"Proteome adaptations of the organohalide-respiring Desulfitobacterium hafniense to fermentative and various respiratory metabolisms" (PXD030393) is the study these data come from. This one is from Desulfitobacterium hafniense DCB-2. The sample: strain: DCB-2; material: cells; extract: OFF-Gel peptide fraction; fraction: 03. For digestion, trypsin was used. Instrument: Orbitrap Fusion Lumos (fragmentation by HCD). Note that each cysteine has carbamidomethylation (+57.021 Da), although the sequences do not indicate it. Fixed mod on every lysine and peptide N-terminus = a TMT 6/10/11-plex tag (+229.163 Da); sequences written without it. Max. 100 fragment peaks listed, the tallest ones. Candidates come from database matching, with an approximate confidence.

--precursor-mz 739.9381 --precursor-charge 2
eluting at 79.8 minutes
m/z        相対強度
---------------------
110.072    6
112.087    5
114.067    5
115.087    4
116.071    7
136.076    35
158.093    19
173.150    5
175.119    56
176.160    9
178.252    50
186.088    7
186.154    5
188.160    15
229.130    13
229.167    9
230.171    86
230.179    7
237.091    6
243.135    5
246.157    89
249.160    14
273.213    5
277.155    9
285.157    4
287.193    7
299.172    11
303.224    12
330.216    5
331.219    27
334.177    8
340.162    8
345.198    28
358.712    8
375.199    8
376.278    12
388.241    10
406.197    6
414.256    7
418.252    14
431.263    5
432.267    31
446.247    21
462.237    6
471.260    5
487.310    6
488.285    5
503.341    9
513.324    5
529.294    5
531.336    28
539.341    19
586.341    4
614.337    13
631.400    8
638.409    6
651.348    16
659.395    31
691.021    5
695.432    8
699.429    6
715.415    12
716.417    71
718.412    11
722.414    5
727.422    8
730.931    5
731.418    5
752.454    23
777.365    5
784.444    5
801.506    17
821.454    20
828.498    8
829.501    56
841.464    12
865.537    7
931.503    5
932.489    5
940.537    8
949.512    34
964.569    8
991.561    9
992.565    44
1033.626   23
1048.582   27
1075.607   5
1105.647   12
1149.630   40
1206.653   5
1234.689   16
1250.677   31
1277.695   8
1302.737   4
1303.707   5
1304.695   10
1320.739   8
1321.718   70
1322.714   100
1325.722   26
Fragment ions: 136.076 [immonium Y], 230.171 [whole tag], 345.198 [b(1)], 376.278 [y(1)], 418.252 [a(2)], 446.247 [b(2)], 539.341 [y(2)], 586.341 [a(4)], 614.337 [b(4)], 638.409 [y(3)], 695.432 [y(4)], 699.429 [a(5)], 727.422 [b(5)], 730.931 [precursor-H2O^2], 731.418 [precursor-NH3^2], 752.454 [y(5)], 784.444 [b(6)], 841.464 [b(7)], 865.537 [y(6)], 940.537 [b(8)], 1033.626 [y(8)]
Peptide: DTPALGGVYK (very strong)
PTMs: only the fixed ones
Monoisotopic mass: 1477.8546 Da
Matched intensity: 21%
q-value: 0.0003
From protein: Nicotinate phosphoribosyltransferase (Dhaf_0797, B8FWX4)
Location: 320-329
Protein's organism: Desulfitobacterium hafniense
Neutral mass: 1477.862 Da
Stretches of unproven order: P3-A4
Likely interfering peptide: TTVQGIYIEAR, 2+, precursor 740.43. Ions: 175.119 [y(1)], 246.157 [y(2)], 375.199 [y(3)], 432.267 [b(2)], 488.285 [y(4)], 531.336 [b(3)], 651.348 [y(5)], 659.395 [b(4)], 716.417 [b(5)], 821.454 [y(7)], 829.501 [b(6)], 949.512 [y(8)], 992.565 [b(7)], 1048.582 [y(9)], 1105.647 [b(8)], 1149.630 [y(10)], 1234.689 [b(9)]